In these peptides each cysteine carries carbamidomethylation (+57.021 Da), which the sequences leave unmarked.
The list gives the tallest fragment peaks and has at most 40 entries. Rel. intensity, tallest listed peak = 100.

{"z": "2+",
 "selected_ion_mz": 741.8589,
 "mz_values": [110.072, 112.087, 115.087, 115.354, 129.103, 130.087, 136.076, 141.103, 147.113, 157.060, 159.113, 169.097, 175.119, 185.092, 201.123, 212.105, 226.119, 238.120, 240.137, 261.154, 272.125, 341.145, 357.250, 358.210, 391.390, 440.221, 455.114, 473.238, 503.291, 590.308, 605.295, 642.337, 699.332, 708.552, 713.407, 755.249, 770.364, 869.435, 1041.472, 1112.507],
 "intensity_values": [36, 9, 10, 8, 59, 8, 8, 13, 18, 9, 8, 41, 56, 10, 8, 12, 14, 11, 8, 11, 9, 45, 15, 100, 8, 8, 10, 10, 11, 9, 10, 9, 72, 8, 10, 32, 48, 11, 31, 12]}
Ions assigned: 129.103 -> y1-H2O; 130.087 -> y1-NH3; 147.113 -> y1; 159.113 -> a2; 169.097 -> b2-H2O; 185.092 -> int SP; 212.105 -> int PN; 226.119 -> int PAG; 261.154 -> y2; 272.125 -> int SSP; 341.145 -> int PAGD; 358.210 -> y3; 473.238 -> y4; 605.295 -> y12++; 699.332 -> y6; 770.364 -> y7; 869.435 -> y8; 1041.472 -> y10; 1112.507 -> y11
Proposed peptide: VSSPAGDVAPEDPNK [99%]
Elemental formula: C62H99N17O25
Error: +2.3 ppm
Share of listed intensity explained: 64%
Bond coverage: 10 of 14
Observed mass: 1481.703 Da
Order not shown by the fragments: V1-S3, G6-D7, P10-E11

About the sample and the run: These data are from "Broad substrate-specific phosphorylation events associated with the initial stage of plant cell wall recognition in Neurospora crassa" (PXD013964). Biological source: Neurospora crassa. Experimental condition: strain: FGSC 2489; genotype: wild type; medium: Vogel's salts, pre-grown on 2% sucrose; treatment: D-xylose; dose: 2 mM; time: 2 minute. For digestion, trypsin was used. Mass spectrometer: Q Exactive.